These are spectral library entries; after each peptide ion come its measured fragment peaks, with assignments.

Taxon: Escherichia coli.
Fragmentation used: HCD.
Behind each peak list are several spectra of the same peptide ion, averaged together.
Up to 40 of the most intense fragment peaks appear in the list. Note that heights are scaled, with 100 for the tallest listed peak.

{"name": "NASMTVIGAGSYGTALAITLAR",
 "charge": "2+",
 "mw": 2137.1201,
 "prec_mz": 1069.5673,
 "mz": [120.081,129.102,136.076,147.112,157.978,158.091,175.119,186.087,201.123,246.156,255.109,273.118,302.116,386.148,401.184,437.212,455.221,460.287,469.188,487.196,488.181,505.206,558.270,568.255,569.241,573.371,586.265,604.280,644.404,757.495,828.527,929.573,986.608,1149.659,1236.698,1293.713,1364.744,1421.776,1534.857,1633.895],
 "RelativeIntensity": [14,11,4,4,4,4,16,17,9,4,19,4,5,4,11,4,4,10,4,15,4,10,5,13,11,9,26,15,9,5,4,4,23,12,17,52,26,100,54,8],
 "ann": ["","","imm Y","","","a2","y1","b2","internal TV","y2","b3-H2O","b3","","b4-H2O","","","","y4","","b5-H2O","b5-NH3","b5","","","","y5","b6-H2O","b6","y6","y7","y8","y9","y10","y11","y12","y13","y14","y15","y16",""]}
Confidence in the match: 99%

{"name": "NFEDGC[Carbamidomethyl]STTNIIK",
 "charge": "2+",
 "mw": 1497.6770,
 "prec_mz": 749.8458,
 "mz": [110.072,120.081,129.102,130.065,130.086,133.043,136.075,143.118,147.113,157.133,171.113,171.149,175.087,175.119,185.128,185.165,199.144,200.139,217.098,221.128,234.123,234.145,235.106,245.093,249.123,260.196,262.118,284.197,304.161,391.164,487.322,588.370,689.419,776.450,993.500,1045.549,1108.528,1115.541,1186.579,1237.564],
 "RelativeIntensity": [27,66,43,18,19,9,17,11,35,16,19,11,17,25,19,8,14,9,20,11,100,11,8,13,13,19,32,26,13,21,9,10,10,21,29,15,40,13,13,37],
 "ann": ["","imm F","y1-H2O","","y1-NH3","imm C(cam)","","","y1","","","","","","","","","","","","a2","","","b2-NH3","","y2","b2","","","b3","y4","y5","y6","y7","y9","","y10","","","y11"]}
Confidence in the match: 99%

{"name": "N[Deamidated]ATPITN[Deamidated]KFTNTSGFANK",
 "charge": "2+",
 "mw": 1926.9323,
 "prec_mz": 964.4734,
 "mz": [136.076,159.076,175.119,183.149,187.071,211.144,261.156,288.118,332.193,427.219,480.247,498.257,536.283,555.316,599.305,617.311,623.315,715.849,724.362,811.912,812.409,820.917,838.406,871.445,939.452,955.468,955.967,1086.522,1192.598,1214.616,1224.517,1225.509,1279.630,1324.577,1329.644,1395.621,1430.692,1466.655,1640.832,1641.824],
 "RelativeIntensity": [11,9,9,26,16,16,23,17,18,17,10,11,10,10,10,21,10,19,10,14,18,100,15,22,13,23,29,28,10,21,9,16,12,13,38,14,36,10,17,20],
 "ann": ["","a2","","internal PI-CO","b2","internal PI","y2","b3","y3","internal PITN[Deamidated]","b5-H2O","b5","y5","internal PITN[Deamidated]K","b6","","y6","y13++","y7","y15-H2O++","y15-NH3++","y15++","y8","y16++","y9","parent-H2O++","parent-NH3++","y10","","y11","","","","","y12","","y13","","y15","y15 isotope"]}
Confidence in the match: 99%

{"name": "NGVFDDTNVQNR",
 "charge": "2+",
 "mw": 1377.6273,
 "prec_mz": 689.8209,
 "mz": [120.081,129.102,136.076,144.077,147.113,159.092,171.113,172.072,175.119,178.054,210.026,212.103,216.474,219.150,226.119,243.146,254.114,257.123,270.182,271.141,289.163,303.432,315.167,370.207,417.221,457.292,516.289,630.331,653.396,671.389,680.819,731.377,846.407,851.475,859.427,890.507,943.417,961.439,1091.496,1108.505],
 "RelativeIntensity": [30,15,12,6,8,7,17,50,11,29,7,6,7,6,10,6,9,7,7,57,7,11,18,6,13,11,6,9,14,9,9,23,21,6,6,15,6,40,6,100],
 "ann": ["imm F","","","a2","","","","b2","y1","","","","","","","a3","b3-NH3","","","b3","y2","","internal TNV","","y3","","y4","y5","","","parent-H2O++","y6","y7","","","","y8-H2O","y8","","y9"]}
Confidence in the match: 99%

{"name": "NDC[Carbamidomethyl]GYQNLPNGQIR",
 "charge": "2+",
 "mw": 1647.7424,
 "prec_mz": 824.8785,
 "mz": [124.480,124.489,124.496,124.503,124.512,124.519,124.532,124.540,133.043,136.076,175.119,218.059,230.077,251.150,281.088,288.203,301.793,356.120,366.177,381.122,390.107,447.129,451.266,473.283,479.261,509.181,582.197,587.325,610.192,667.352,684.378,797.462,911.505,948.352,965.377,1022.538,1039.563,1170.585,1202.625,1259.648],
 "RelativeIntensity": [8,10,9,14,9,14,10,7,10,6,14,4,9,3,4,6,6,7,25,5,11,7,4,6,8,3,6,4,5,6,100,17,25,3,5,6,21,28,6,13],
 "ann": ["","","","","","","","","imm C(cam)","imm Y","y1","internal C[Carbamidomethyl]G","b2","","","y2","","","","internal C[Carbamidomethyl]GY","b3","b4","","y4","","internal C[Carbamidomethyl]GYQ","a5","y5","b5","y6-NH3","y6","y7","y8","b8-NH3","b8","y9-NH3","y9","","y10","y11"]}
Confidence in the match: 99%

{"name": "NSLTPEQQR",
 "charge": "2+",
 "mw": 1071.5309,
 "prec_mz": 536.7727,
 "mz": [120.081,129.066,129.102,130.087,136.076,147.113,149.045,157.061,167.056,173.129,174.087,175.119,184.072,201.123,202.082,215.139,221.085,223.064,225.043,239.095,240.135,269.161,281.051,297.156,298.139,299.062,315.166,329.171,344.977,359.029,415.037,416.214,431.237,503.108,560.280,640.306,657.332,714.354,758.379,871.461],
 "RelativeIntensity": [5,2,14,3,5,6,16,4,24,3,8,8,2,3,12,4,5,6,2,9,5,2,16,6,3,100,10,6,12,13,26,3,4,4,3,3,45,4,18,7],
 "ann": ["","","","","","","","","","","a2","y1","b2-H2O","","b2","","","","","","","","","b3-H2O","b3-NH3","","b3","y5++","","","","b4","y3","","y4","y5-NH3","y5","","y6","y7"]}
Confidence in the match: 99%